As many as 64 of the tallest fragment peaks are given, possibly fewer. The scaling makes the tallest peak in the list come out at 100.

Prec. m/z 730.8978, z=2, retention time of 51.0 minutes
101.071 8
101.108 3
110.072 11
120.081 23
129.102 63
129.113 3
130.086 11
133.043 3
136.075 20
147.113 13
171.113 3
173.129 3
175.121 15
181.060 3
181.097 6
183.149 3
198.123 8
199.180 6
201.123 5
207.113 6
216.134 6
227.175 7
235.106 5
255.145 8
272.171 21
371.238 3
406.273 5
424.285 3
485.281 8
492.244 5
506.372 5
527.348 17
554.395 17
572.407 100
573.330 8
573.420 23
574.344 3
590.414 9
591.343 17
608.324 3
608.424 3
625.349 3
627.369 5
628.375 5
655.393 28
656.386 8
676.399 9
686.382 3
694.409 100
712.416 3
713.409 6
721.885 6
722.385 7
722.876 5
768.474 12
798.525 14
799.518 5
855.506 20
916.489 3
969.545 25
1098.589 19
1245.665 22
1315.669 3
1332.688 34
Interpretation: KSFENSLGINVPR (confidence 0.99)
PTMs: none | Molecular formula: C64H105N19O20 | Monoisotopic mass: 1459.7783 Da | Error: +1.9 ppm | Explained intensity: 33% | Bond coverage: 11 of 12 | Protein's organism: Homo sapiens | Neutral mass: 1459.781 Da
Ions assigned:
- 101.108: a1
- 120.081: immonium F
- 129.113: immonium R
- 175.121: y1
- 198.123: b2-H2O
- 216.134: b2
- 255.145: y2-NH3
- 272.171: y2
- 371.238: y3
- 485.281: y4
- 492.244: b4
- 655.393: y6
- 721.885: precursor-H2O(2+)
- 722.385: precursor-NH3(2+)
- 768.474: y7
- 855.506: y8
- 969.545: y9
- 1098.589: y10
- 1245.665: y11
- 1315.669: y12-NH3
- 1332.688: y12

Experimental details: Sample organism: Homo sapiens. Experimental condition: material: liver tissue; method: LC-MS/MS, Q Exactive HF. Ion dissociation was performed by HCD.